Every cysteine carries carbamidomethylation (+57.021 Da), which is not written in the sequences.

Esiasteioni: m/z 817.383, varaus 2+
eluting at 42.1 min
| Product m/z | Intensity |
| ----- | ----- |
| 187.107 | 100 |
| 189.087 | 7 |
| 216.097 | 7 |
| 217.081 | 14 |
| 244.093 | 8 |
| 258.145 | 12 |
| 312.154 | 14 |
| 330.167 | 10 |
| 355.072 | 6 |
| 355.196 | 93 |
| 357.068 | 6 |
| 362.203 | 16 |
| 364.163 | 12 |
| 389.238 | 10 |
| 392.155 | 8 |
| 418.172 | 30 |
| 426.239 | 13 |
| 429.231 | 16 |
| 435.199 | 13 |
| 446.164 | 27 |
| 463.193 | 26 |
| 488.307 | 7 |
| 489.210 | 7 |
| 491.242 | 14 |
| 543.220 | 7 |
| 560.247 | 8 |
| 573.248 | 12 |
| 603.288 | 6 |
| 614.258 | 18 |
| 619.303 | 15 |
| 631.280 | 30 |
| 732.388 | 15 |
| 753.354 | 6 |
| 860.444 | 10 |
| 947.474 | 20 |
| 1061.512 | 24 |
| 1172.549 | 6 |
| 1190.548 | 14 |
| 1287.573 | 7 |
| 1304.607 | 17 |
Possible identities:
1. DTLNENSQLQESQK, probability 99%
Modifications: none; Theoretical neutral mass: 1632.7591 Da; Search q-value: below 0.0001; Observed mass: 1632.751 Da; Order taken from the database: D1-T2, S12-K14
What each peak is:
ion	m/z
y3	362.20
y4	491.24
y5	619.30
y6	732.39
y7	860.44
y8	947.47
y9	1061.51
y10	1190.55
y11	1304.61
b2	217.08
b3	330.17
b5	573.25
y2-17	258.15
y10-18	1172.55
y11-17	1287.57
b3-18	312.15
a2	189.09

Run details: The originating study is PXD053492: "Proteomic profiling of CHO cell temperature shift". Origin (species): Cricetulus griseus. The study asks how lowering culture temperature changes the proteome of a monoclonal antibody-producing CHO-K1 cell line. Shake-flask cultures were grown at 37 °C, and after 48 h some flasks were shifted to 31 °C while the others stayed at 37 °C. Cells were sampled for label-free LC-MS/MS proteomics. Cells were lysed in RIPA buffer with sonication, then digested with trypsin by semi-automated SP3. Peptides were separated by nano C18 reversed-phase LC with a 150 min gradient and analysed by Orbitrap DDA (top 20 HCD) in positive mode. Conditions of this sample: strain: CHO-K1 (monoclonal antibody producing); material: cells; medium: SFM-II; treatment: temperature shift to 31 °C. The proteins had been digested by trypsin. MS2 spectra: HCD, acquired on Orbitrap Eclipse.